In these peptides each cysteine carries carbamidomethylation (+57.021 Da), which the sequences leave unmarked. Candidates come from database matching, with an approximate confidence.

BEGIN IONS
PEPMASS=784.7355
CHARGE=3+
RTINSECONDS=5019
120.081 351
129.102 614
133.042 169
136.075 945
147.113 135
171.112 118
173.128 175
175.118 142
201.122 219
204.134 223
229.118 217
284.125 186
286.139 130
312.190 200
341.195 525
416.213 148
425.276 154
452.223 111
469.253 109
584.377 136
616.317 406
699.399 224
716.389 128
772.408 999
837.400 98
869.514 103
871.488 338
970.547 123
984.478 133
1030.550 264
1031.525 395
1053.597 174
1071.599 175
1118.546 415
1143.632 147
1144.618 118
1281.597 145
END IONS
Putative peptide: KTAIGIDLGTTYSCVGVFQHGK
Reliability: very strong
Close rivals: none found
Formula: C104H166N28O32S
Monoisotopic mass: 2351.1944 Da
Intensity explained: 80%
Bond coverage: 14 of 21
Source protein: Heat shock 70 kDa protein 1B (Hspa1b, P0DMW1)
Species: Rattus norvegicus
Measured neutral mass: 2351.185 Da
Order not shown by the fragments: K1-I6, L8-G9, G16-V17
Fragment assignments:
772.408 → y7
136.075 → Imm-Y
129.102 → y1-H2O
341.195 → y3
1118.546 → y10
616.317 → y5
1031.525 → y9
120.081 → Imm-F
871.488 → y8
699.399 → b7
204.134 → y2
201.122 → int(ID-CO)
229.118 → int(ID)
1071.599 → b11
1053.597 → b11-H2O
133.042 → Imm-C(cam)
1281.597 → y11
584.377 → b6
147.113 → y1
286.139 → int(GID)
970.547 → b10
171.112 → int(IG)
452.223 → y4-NH3
469.253 → y4
869.514 → b9
Another precursor seems to contribute: TPILLGSVAHQIYR, charge 2, m/z 784.45; its peaks: y1 175.118, b3 312.190, b4 425.276, y5 716.389, y9 1030.550, y10 1143.632

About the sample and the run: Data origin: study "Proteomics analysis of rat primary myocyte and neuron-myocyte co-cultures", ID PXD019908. Source species: Rattus norvegicus. The study asks how sympathetic neurons affect cardiomyocyte network dynamics and conduction, using neonatal rat cardiomyocyte monocultures and sympathetic stellate neuron–cardiomyocyte co-cultures. Label-free proteomics compared co-cultures with myocyte monocultures. Only the co-culture runs are in this set. Cleaved with trypsin. The measurements were made on Q Exactive.